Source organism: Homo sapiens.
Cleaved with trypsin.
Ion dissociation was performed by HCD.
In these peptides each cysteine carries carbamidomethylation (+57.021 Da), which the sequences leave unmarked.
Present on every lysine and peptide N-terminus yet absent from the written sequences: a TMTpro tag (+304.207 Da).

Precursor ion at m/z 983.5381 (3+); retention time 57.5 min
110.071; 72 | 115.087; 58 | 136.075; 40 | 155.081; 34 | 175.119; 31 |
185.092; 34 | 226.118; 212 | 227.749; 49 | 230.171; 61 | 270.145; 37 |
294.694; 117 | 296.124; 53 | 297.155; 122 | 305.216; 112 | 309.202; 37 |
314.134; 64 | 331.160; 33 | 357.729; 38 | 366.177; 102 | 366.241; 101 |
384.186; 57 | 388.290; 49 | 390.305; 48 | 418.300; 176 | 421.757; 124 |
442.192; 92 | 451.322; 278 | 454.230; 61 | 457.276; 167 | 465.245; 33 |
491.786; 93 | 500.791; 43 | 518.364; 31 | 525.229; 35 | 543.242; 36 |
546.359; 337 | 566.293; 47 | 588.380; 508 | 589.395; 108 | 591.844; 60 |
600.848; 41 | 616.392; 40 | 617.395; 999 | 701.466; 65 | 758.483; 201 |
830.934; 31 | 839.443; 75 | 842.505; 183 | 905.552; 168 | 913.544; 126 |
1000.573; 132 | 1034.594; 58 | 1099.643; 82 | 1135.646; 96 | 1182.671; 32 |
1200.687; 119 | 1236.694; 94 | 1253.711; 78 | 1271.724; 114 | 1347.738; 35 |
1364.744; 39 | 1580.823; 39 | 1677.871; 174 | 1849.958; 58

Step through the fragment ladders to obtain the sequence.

Given a precursor m/z of 983.5381 and a charge of 3+, the neutral mass equals 2947.592 Da.

The y series goes from the C-terminus, and its starting value is water plus a proton (19.018):
y1 451.322: +432.304 = K(+304.21)
y2 588.380: +137.058 = H
y3 701.466: +113.086 = L/I
y4 758.483: +57.017 = G
y5 905.552: +147.069 = F
y6 1034.594: +129.042 = E
y7 1135.646: +101.052 = T
y8 1236.694: +101.048 = T
y9 1364.744: +128.050 = Q
y11 1580.823: +216.079 = tentatively D + T, or E + S, order unknown
y12 1677.871: +97.048 = P
y14 1849.958: +172.087 = tentatively A + T, order unknown
Interval from the last y ion to the full peptide (MH+): 1098.64 = unidentified residues

b series, reading in from the N-terminus, initial value a proton (1.007):
b1 418.300: +417.293 = L/I with the terminal +304.21
b2 546.359: +128.059 = Q
b3 617.395: +71.036 = A
b5 842.505: +225.110 = tentatively P + Q, order unknown
b6 913.544: +71.039 = A
b7 1000.573: +87.029 = S
b8 1099.643: +99.070 = V
b9 1200.687: +101.044 = T
b10 1271.724: +71.037 = A

Combined: LQA[225.110 Da]ASVTAP[216.079 Da]QTTEFGLHK. These steps give only the mass of each gap. I and L are not distinguished.

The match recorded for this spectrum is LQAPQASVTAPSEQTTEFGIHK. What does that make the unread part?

225.110 Da is PQ, whose residues add up to 225.111.
216.079 Da is SE, whose residues add up to 216.075.
Total: 2947.590 Da calculated, 2947.592 Da from the precursor.

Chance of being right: 99%
Peaks accounted for: 451.32 y1 | 588.38 y2 | 294.69 y2++ | 701.47 y3 | 758.48 y4 | 905.55 y5 | 1034.59 y6 | 1135.65 y7 | 1236.69 y8 | 1364.74 y9 | 1580.82 y11 | 1677.87 y12 | 839.44 y12++ | 1849.96 y14 | 418.30 b1 | 546.36 b2 | 617.40 b3 | 842.51 b5 | 913.54 b6 | 1000.57 b7 | 1099.64 b8 | 1200.69 b9 | 1271.72 b10 | 1347.74 y9-NH3 | 830.93 y12-NH3++ | 1182.67 b9-H2O | 1253.71 b10-H2O | 390.31 a1 | 518.36 a2 | 589.40 a3 | 185.09 internal PS | 226.12 internal PQ | 270.15 internal TAP | 296.12 internal PSE-H2O | 297.16 internal QAP | 314.13 internal PSE | 331.16 internal QTT | 384.19 internal PQAS | 442.19 internal PSEQ | 543.24 internal PSEQT | 110.07 immonium H | 305.22 tag ion